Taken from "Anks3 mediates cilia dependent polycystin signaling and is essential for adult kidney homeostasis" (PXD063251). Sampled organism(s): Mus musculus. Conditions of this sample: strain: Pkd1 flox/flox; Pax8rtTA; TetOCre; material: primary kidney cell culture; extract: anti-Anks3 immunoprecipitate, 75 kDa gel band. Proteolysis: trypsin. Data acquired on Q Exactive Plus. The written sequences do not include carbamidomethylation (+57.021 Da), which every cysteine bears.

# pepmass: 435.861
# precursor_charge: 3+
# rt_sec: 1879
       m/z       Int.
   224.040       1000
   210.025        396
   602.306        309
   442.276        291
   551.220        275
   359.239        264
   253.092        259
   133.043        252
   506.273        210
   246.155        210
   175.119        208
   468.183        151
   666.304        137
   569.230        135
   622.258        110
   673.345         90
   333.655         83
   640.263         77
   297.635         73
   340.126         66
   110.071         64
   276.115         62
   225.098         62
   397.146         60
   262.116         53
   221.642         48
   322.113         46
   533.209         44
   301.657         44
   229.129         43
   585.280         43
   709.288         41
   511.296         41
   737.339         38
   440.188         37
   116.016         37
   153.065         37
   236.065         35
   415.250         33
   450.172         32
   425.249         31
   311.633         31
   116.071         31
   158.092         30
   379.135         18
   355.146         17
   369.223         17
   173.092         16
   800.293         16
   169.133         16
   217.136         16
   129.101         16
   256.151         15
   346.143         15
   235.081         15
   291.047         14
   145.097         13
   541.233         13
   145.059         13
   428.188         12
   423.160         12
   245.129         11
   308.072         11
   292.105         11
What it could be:
1) DHSGATACM[Oxidation]LAR (almost certain)
Mods: oxidation on M9; Molecular formula: C50H84N18O19S2; Calculated monoisotopic mass: 1304.5602 Da; Backbone bonds with an ion: 10 of 11; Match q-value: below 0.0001; Source protein: Ankyrin repeat and SAM domain-containing protein 3 (Anks3, Q9CZK6); Location: 199-210; Protein's organism: Mus musculus; Measured neutral mass: 1304.561 Da; Order not shown by the fragments: D1-H2
What each peak is: immonium H (110.071), immonium C(cam) (133.043), internal SG (145.059), internal AT-CO (145.097), y1-NH3 (158.092), internal AT (173.092), y1 (175.119), a2 (225.098), y2-NH3 (229.129), b2-H2O (235.081), y4-NH3^2 (245.129), y2 (246.155), b2 (253.092), b6-H2O^2 (276.115), y5-CH4SO^2 (301.657), internal CM[Oxidation] (308.072), b7-H2O^2 (311.633), b3-H2O (322.113), y5^2 (333.655), b3 (340.126), y3 (359.239), b4-H2O (379.135), b4 (397.146), a5 (440.188), y4-CH4SO (442.276), b5-H2O (450.172), b5 (468.183), y4 (506.273), a6 (541.233), b6-H2O (551.220), b6 (569.230), y5-CH4SO (602.306), b7-H2O (622.258), b7 (640.263), y5 (666.304), y6-CH4SO (673.345), y6 (737.339), b8 (800.293)